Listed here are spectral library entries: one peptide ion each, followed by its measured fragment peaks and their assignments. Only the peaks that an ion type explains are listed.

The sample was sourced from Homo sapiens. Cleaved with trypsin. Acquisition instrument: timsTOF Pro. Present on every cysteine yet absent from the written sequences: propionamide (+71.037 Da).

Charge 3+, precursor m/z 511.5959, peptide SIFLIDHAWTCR
332.142 15 y2-NH3
422.694 9 y6++
471.702 9 y7-NH3++
480.216 24 y7++
527.752 16 y8-H2O++
533.276 13 b9-H2O++
536.753 59 y8++
593.297 32 y9++
636.294 75 y4
666.833 35 y10++
707.333 100 y5
844.396 55 y6
942.396 9 y7-NH3
959.410 84 y7
1072.498 22 y8
Confidence in the match: high